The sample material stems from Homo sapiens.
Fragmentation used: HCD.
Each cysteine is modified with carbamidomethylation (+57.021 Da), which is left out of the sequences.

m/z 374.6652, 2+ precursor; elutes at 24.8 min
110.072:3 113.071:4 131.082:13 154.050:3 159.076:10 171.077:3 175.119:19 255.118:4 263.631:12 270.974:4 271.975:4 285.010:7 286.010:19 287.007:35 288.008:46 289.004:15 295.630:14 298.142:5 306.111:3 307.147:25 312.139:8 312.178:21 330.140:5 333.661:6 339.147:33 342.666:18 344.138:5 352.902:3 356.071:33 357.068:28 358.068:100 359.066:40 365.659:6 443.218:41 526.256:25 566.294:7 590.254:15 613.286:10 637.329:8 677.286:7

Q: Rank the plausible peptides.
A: ASM[Oxidation]MHR (98%)

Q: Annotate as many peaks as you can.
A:
m/z 110.072: Imm-H
m/z 131.082: a2
m/z 159.076: b2
m/z 175.119: y1
m/z 263.631: y4-CH4SO(2+)
m/z 295.630: y4(2+)
m/z 306.111: b3
m/z 307.147: y5-CH4SO(2+)
m/z 312.178: y2
m/z 330.140: y5-H2O(2+)
m/z 339.147: y5(2+)
m/z 342.666: prec-CH4SO(2+)
m/z 365.659: prec-H2O(2+)
m/z 443.218: y3
m/z 526.256: y4-CH4SO
m/z 590.254: y4
m/z 613.286: y5-CH4SO
m/z 677.286: y5

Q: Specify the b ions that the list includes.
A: b2 and b3.